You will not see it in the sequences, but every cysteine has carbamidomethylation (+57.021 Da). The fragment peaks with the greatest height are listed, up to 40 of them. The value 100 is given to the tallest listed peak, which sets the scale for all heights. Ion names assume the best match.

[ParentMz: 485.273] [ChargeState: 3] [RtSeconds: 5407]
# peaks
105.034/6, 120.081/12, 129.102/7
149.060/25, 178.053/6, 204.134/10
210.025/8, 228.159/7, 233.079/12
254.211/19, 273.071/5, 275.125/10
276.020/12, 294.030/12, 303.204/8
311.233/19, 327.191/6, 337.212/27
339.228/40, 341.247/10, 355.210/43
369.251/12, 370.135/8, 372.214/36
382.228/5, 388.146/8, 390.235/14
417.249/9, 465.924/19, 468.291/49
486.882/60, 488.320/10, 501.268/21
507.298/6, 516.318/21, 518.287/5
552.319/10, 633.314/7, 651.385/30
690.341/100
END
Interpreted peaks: 690.34: y7, 651.39: b5, 501.27: y5-NH3, 390.24: y4, 120.08: imm F, 488.32: KLVF internal, 204.13: y2, 417.25: VFLG internal, 303.20: y3, 388.15: GDQS internal, 129.10: y1-H2O, 633.31: y6, 518.29: y5
Candidate: YKLVFLGDQSVGK
Estimated confidence: confident
Modifications: none
Molecular formula: C68H108N16O19
Calculated monoisotopic mass: 1452.7977 Da
Matched intensity: 33%
Backbone bonds with an ion: 7 of 12
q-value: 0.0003
Taxon: Chlamydomonas reinhardtii
Order not fixed by the main ion series: Y1-F5, G12-K13

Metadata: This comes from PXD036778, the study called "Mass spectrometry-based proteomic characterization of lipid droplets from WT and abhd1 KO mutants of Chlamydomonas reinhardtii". Derived from Chlamydomonas reinhardtii. Recorded for this sample: material: isolated lipid droplets; treatment: nitrogen starvation; genotype: abhd1-2 knockout. Proteolysis was carried out with trypsin. Mass spectrometer: Q Exactive HF.